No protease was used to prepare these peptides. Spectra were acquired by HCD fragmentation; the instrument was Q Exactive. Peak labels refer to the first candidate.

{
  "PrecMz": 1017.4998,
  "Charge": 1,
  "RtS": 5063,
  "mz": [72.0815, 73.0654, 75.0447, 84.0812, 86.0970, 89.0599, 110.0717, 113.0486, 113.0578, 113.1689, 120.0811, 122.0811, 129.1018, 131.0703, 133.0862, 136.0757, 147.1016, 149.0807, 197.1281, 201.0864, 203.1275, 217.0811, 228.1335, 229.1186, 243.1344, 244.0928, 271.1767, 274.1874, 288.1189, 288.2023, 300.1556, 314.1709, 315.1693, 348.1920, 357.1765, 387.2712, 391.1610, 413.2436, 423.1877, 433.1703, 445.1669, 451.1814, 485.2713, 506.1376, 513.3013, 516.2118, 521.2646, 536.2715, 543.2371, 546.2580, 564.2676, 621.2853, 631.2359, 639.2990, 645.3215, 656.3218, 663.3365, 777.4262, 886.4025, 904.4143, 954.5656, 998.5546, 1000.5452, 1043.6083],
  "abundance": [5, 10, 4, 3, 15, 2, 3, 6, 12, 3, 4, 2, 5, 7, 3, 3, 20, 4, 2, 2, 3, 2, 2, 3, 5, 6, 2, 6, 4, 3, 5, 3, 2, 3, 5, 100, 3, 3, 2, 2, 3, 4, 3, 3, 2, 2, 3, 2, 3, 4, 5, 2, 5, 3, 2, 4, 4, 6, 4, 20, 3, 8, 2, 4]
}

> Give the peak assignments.
- y2 +RL, 288.2023
- y3 +V, 387.2712
- y7, 777.4262
- b4, 445.1669
- b5 +A, 516.2118
- b6 +D, 631.2359
- b8 +VR, 886.4025
- y4-NH3, 485.2713
- internal-GAD, 244.0928
- internal-FGAD, 391.1610
- Imm-V, 72.0815
- Imm-L/I, 86.0970
- Imm-F, 120.0811

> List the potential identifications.
1. (pyro)-QEFGADVRL (confidence 0.99)

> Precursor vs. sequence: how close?
Theory gives m/z 1017.5000; the error is then -0.2 ppm.

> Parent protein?
Bromodomain-containing protein 4 (BRD4, O60885), residues 416 to 424.

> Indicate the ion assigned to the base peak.
Ion y3 is the peak at m/z 387.2712: the last 3 residues (VRL), charge 1+.

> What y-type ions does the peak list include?
y2, y3 and y7.